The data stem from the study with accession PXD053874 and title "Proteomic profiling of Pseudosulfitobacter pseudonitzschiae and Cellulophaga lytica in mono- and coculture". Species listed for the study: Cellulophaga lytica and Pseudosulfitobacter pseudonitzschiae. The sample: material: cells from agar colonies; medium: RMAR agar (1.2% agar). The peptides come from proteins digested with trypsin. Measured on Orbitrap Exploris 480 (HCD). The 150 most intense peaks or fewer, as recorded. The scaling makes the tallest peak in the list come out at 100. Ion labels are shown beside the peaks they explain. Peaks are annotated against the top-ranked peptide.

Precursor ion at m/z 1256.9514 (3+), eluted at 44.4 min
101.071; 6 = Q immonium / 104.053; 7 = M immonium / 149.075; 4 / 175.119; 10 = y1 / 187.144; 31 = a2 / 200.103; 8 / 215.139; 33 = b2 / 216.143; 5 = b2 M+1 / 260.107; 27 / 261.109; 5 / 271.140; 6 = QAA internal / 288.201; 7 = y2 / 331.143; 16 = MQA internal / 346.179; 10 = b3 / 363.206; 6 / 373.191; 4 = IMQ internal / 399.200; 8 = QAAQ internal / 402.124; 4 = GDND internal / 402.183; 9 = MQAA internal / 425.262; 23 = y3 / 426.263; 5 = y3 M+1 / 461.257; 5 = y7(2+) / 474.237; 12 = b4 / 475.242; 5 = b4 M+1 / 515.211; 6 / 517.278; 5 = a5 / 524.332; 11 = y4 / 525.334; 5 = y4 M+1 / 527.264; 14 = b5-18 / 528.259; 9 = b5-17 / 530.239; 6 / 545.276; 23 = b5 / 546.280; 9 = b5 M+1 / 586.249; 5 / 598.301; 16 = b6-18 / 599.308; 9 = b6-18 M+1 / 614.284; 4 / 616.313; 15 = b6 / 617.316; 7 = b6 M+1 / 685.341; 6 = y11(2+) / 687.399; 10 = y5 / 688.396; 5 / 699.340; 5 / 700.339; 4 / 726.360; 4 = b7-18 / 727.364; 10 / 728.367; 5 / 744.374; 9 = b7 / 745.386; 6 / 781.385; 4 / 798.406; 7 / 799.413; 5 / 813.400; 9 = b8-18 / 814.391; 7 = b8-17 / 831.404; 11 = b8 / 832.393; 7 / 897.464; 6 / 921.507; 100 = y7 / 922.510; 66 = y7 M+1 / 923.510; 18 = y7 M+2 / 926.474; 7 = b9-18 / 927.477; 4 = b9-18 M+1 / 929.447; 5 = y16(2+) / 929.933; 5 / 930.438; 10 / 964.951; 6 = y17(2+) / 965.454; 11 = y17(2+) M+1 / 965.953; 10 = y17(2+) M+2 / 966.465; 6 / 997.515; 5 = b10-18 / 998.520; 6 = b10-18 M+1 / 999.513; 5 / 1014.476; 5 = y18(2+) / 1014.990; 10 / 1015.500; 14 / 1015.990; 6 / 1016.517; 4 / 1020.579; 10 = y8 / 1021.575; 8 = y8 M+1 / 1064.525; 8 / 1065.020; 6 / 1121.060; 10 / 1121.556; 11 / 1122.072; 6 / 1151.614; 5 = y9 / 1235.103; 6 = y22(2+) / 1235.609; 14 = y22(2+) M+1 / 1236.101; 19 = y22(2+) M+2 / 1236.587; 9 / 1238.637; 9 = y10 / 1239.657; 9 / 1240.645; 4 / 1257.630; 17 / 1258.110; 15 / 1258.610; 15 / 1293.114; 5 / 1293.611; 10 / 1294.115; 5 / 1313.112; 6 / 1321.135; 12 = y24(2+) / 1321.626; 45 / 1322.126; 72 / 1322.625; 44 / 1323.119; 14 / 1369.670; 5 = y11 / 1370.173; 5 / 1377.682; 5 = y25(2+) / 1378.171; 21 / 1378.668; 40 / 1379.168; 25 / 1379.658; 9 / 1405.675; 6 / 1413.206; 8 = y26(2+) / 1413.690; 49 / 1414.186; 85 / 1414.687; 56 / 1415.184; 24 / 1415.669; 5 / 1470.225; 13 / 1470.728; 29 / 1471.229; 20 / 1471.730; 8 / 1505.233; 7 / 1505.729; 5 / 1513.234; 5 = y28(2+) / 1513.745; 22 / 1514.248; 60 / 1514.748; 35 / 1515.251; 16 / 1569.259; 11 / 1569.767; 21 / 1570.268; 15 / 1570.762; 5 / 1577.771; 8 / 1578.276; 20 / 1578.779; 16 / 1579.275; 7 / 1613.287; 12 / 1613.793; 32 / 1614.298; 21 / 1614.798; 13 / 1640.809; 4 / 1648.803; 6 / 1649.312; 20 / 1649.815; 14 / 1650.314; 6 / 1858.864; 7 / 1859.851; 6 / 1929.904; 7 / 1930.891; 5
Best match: TIMQAAQSIALGDNDIVVAGGMENMSMVPHYVHLR, probability 99%
Calculated monoisotopic mass: 3767.8256 Da
Matched intensity: 36%
Bond coverage: 24 of 34
Source protein: acetyl-CoA C-acetyltransferase (Celly_2417, F0RHG8)
Residues: 94-128
Species: Cellulophaga lytica
Neutral mass: 3767.832 Da
Order not shown by the fragments: T1-I2, G12-D13, N14-V17, G20-N24, P29-H30